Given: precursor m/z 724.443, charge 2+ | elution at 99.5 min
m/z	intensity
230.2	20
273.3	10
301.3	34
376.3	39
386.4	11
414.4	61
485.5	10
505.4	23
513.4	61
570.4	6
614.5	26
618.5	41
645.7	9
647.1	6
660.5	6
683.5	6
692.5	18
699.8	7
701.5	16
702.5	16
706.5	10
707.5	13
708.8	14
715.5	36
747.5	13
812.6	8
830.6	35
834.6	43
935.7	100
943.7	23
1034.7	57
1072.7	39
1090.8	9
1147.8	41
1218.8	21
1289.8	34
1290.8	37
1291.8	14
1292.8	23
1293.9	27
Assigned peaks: 376.3 y1 +K(tmt); 505.4 y2 +E; 618.5 y3 +L; 747.5 y4 +E; 834.6 y5 +S; 935.7 y6 +T; 1034.7 y7 +V; 1147.8 y8 +L; 301.3 b1 +(tmt)-A; 414.4 b2 +L; 513.4 b3 +V; 614.5 b4 +T; 701.5 b5 +S; 830.6 b6 +E; 943.7 b7 +L; 1072.7 b8 +E; 683.5 b5-H2O; 812.6 b6-H2O; 273.3 a1; 386.4 a2; 485.5 a3; 715.5 precursor-H2O²⁺
Leading candidate: (tmt)-ALVTSELEK(tmt), high, 99%
Modifications: a TMT 6/10/11-plex tag on the N-terminus and a TMT 6/10/11-plex tag on K9
Matched intensity: 72%
Backbone bonds with an ion: 8 of 8
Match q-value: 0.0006
Organism: Homo sapiens
Termini: one end was not made by the enzyme
Residues whose order the peaks leave open: none

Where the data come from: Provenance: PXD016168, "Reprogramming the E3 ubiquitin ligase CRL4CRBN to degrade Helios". Taxonomy: Homo sapiens. Sample details: run type: fraction series; strain: Jurkat; material: cells; health: T-cell acute lymphoblastic leukemia cell line; time: 4 hours; tmt channels: vehicle (DMSO) x3, ALV1 1 µM, ALV2 1 µM; fraction: 20. Peptides were generated by digestion with trypsin. The mass spectrometer used was Orbitrap Fusion Lumos, with CID as the fragmentation method. Low-resolution MS/MS; allow 0.5 m/z on fragment masses.